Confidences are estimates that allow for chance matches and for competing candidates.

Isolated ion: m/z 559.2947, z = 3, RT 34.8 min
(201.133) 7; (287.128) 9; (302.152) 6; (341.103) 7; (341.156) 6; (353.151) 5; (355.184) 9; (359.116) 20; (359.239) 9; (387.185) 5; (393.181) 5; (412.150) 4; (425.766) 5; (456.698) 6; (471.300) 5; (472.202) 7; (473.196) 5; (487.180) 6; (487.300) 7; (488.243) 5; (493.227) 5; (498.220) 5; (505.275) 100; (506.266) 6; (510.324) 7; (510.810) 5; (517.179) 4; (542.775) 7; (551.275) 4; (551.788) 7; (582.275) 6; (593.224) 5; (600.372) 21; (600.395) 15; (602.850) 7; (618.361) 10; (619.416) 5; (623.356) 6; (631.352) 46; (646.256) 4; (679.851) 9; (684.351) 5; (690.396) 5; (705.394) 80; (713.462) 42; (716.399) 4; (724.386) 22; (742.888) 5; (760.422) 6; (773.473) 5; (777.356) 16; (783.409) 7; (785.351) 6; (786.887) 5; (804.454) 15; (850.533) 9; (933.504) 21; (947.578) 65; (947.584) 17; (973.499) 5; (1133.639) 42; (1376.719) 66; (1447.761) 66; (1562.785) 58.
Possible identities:
1. LDADGADAPHLIQLAR - 99%
PTMs: none
Calculated mass: 1674.8689 Da
Error: -4.0 ppm
Backbone bonds with an ion: 12 of 15
Species: Caulobacter vibrioides
Residues whose order the peaks leave open: D7-A8, L14-R16
Peak identities: 359.116 = internal-DADG; 359.239 = y3; 425.766 = y7++; 472.202 = b5; 487.300 = y4; 600.372 = y5; 602.850 = y11++; 631.352 = y12++; 679.851 = y13-H2O++; 713.462 = y6; 724.386 = y14++; 850.533 = y7; 947.578 = y8; 1133.639 = y10; 1376.719 = y13; 1447.761 = y14; 1562.785 = y15
Apparently also in the isolation window: GEEVSIPGFGK (2+, m/z 560.29): 505.275 = y5; 618.361 = y6; 705.394 = y7; 804.454 = y8; 933.504 = y9

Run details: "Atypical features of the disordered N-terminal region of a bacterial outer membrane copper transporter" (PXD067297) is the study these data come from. Source species: Caulobacter vibrioides NA1000. Conditions of this sample: strain: NA1000; medium: PYE. The digesting enzyme was trypsin. Mass spectrometer: timsTOF Pro.